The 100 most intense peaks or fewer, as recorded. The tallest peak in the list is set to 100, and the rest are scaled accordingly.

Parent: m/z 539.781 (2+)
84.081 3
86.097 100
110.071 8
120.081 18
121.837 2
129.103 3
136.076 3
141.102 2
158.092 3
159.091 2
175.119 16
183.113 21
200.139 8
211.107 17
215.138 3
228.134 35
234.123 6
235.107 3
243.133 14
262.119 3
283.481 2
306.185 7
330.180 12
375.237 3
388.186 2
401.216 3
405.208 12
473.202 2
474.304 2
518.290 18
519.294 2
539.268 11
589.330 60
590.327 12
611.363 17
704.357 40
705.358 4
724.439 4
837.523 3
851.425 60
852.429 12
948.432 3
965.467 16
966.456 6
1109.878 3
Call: LNFDALTER
Match confidence: almost certain, 99%
Close rivals: none close
Formula: C47H75N13O16
Matched intensity: 75%
Protein: DNA ligase (ATP) (ligC, A0A9R0NV44)
Species: Amycolatopsis mediterranei
Measured neutral mass: 1077.547 Da
Order not shown by the fragments: T7-E8
Matched peaks: 86.097 (Imm-L/I) | 120.081 (Imm-F) | 158.092 (y1-NH3) | 175.119 (y1) | 200.139 (a2) | 211.107 (b2-NH3) | 215.138 (internal-LT) | 228.134 (b2) | 234.123 (internal-NF-CO) | 262.119 (internal-NF) | 388.186 (y3-NH3) | 405.208 (y3) | 473.202 (b4-NH3) | 518.290 (y4) | 519.294 (y4 M+1) | 589.330 (y5) | 704.357 (y6) | 705.358 (y6 M+1) | 851.425 (y7) | 852.429 (y7 M+1) | 948.432 (y8-NH3) | 965.467 (y8)

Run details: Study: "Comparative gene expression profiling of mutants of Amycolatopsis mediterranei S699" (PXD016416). The sample was obtained from Amycolatopsis mediterranei S699. Sample conditions: material: cells. Digest: trypsin. The measurements were made on Q Exactive.